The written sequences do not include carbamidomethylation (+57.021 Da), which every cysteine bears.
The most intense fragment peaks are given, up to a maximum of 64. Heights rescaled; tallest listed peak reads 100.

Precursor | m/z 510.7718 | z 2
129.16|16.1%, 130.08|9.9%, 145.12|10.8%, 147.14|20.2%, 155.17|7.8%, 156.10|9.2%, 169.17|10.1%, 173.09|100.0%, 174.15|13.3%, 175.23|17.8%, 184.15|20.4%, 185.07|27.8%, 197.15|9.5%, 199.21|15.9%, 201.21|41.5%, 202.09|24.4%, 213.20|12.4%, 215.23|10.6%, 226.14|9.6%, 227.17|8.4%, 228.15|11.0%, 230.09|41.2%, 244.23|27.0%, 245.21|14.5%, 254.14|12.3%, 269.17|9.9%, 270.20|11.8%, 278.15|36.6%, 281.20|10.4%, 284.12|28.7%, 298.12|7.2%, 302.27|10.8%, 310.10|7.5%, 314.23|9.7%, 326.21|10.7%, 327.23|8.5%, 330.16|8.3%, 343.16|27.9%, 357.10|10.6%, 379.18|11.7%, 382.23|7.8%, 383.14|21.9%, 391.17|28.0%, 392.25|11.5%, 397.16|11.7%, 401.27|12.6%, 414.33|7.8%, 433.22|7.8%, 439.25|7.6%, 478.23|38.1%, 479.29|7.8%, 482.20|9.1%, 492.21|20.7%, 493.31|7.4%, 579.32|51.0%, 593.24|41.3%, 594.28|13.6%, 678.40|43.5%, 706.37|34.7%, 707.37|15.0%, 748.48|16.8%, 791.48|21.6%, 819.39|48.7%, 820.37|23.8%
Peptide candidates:
* NDLVSTLMK (0.99)
Modifications: none; Formula: C43H77N11O15S; Monoisotopic mass: 1019.5321 Da; Error: -3.0 ppm; Matched intensity: 26%; Taxon: Homo sapiens; Termini: one end was not made by the enzyme; Order taken from the database: N1-D2
Fragment ions: 147.14: y1, 230.09: b2, 278.15: y2, 326.21: b3-17, 343.16: b3, 391.17: y3, 414.33: a4, 492.21: y4, 493.31: y4 isotope, 579.32: y5, 678.40: y6, 791.48: y7

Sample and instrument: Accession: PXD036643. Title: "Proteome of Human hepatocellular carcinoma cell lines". The sample was obtained from Homo sapiens. Cells lysed in T-PER with sonication, FASP trypsin digestion, high-pH reversed-phase tip fractionation into six fractions; nanoLC C18 80-min gradient on Orbitrap Fusion Lumos, DDA with HCD and ion-trap MS2. Sample conditions: run type: fraction series; strain: HCCLM3; material: cultured cells; health: hepatocellular carcinoma; medium: DMEM with 10% fetal bovine serum; extract: whole-cell lysate tryptic peptides, high-pH reversed-phase fractionated; fraction: 5. Protease for the digest: trypsin. Fragmented using HCD. Fragment tolerance: 0.5 m/z.